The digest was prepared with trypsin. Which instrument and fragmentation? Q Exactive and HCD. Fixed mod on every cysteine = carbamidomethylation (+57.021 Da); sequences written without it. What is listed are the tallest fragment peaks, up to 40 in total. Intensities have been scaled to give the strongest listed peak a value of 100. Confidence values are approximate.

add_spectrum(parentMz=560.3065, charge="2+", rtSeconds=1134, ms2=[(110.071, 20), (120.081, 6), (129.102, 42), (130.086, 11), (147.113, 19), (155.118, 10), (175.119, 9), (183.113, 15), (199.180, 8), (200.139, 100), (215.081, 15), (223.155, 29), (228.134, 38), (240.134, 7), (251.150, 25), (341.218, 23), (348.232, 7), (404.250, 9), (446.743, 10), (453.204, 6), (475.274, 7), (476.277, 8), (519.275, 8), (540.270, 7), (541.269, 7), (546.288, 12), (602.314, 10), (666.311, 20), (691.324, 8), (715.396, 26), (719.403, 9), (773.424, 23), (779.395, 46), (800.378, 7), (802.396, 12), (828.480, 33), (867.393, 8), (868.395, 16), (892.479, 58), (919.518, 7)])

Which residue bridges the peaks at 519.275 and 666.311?
The difference is 147.036, which corresponds to methionine (M) with oxidation, residue mass 147.035.

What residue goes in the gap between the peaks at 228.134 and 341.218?
Measured gap 113.084 versus residue mass 113.084: a match to leucine or isoleucine (L/I).

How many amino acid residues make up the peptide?
9 amino acid residues.

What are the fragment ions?
147.113 = y1, 404.250 = y3, 519.275 = y4, 666.311 = y5, 779.395 = y6, 892.479 = y7, 446.743 = y7(2+), 228.134 = b2, 341.218 = b3, 129.102 = y1-H2O, 130.086 = y1-NH3, 602.314 = y5-CH4SO, 715.396 = y6-CH4SO, 828.480 = y7-CH4SO, 200.139 = a2

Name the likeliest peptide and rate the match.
{"NLLLM[Oxidation]DKEK": "secure, 99%"}

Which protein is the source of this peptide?
Ryanodine receptor 2 (RYR2, Q92736), residues 313 to 321.